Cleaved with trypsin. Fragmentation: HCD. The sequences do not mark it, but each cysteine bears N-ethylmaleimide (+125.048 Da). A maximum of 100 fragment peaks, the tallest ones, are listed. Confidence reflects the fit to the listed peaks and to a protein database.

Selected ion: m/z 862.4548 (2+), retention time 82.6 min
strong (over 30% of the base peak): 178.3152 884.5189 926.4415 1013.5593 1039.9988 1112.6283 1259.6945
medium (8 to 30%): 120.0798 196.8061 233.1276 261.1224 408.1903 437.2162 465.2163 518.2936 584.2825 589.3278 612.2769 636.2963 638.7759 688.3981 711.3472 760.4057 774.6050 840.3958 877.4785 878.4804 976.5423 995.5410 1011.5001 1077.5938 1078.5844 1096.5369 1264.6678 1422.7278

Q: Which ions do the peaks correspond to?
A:
- 884.52: y9
- 1112.63: y11
- 1013.56: y10
- 1259.69: y12
- 233.13: internal PY-CO
- 437.22: a4
- 584.28: a5
- 612.28: b5
- 518.29: y5
- 589.33: y6
- 120.08: Imm-F
- 465.22: b4
- 688.40: y7
- 995.54: y10-H2O
- 760.41: y14(2+)
- 636.30: internal PYFVE
- 711.35: b6
- 840.40: b7
- 408.19: internal PYF
- 261.12: internal PY

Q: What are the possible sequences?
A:
1) FGPYFVEPVVAGLNSK (confidence 0.99)

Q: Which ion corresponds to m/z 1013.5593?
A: m/z 1013.5593 is assigned as y10, that is, the last 10 residues (EPVVAGLNSK), charge 1+.

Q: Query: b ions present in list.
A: b4, b5, b6 and b7.

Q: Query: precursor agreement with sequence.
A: Expected m/z 862.4563; deviation -1.8 ppm.

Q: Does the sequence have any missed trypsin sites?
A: None were missed.